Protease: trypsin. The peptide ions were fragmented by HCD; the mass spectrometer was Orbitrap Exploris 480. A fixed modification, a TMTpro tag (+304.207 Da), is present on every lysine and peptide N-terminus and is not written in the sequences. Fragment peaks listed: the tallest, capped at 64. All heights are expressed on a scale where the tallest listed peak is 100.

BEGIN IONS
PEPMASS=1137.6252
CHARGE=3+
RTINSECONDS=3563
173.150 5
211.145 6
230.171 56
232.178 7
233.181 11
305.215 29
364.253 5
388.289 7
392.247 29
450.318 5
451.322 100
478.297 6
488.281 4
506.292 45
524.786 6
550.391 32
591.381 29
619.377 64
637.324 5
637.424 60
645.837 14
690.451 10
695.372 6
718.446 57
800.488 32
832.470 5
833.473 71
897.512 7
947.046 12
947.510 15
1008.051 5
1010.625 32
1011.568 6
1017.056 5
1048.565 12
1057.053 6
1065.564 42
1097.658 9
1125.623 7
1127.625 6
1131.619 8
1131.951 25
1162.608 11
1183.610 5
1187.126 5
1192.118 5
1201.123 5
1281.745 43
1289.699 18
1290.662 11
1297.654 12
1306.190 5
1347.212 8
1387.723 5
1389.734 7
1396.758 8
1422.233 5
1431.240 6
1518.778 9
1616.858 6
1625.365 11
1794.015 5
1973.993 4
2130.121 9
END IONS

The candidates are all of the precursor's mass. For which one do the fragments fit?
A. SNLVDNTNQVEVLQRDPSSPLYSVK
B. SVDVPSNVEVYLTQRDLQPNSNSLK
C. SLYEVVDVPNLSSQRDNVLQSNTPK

Candidate A: SNLVDNTNQVEVLQRDPSSPLYSVK. In terms of matched b and y ions, the counts are 32 for A, 2 for B and 2 for C.

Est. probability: 99%
Fragment annotation: y1 at 451.322 | y2 at 550.391 | y3 at 637.424 | y4 at 800.488 | y6 at 1010.625 | y7 at 1097.658 | y9 at 1281.745 | y10 at 1396.758 | y13 at 1794.015 | y13 2+ at 897.512 | y14 2+ at 947.046 | y15 2+ at 1011.568 | y20 2+ at 1289.699 | y21 2+ at 1347.212 | b1 at 392.247 | b2 at 506.292 | b3 at 619.377 | b4 at 718.446 | b5 at 833.473 | b6 at 947.510 | b7 at 1048.565 | b8 at 1162.608 | b9 at 1290.662 | b10 at 1389.734 | b11 at 1518.778 | b15 2+ at 1008.051 | b16 at 2130.121 | b16 2+ at 1065.564 | b19 2+ at 1201.123 | b21 2+ at 1306.190 | b22 2+ at 1387.723 | b23 2+ at 1431.240 | b2-H2O at 488.281 | b16-NH3 2+ at 1057.053 | b19-H2O 2+ at 1192.118 | b23-H2O 2+ at 1422.233 | a1 at 364.253 | a2 at 478.297 | a3 at 591.381 | a4 at 690.451 | prec-H2O 3+ at 1131.619 | prec-NH3 3+ at 1131.951 | internal-PL at 211.145 | intact tag at 305.215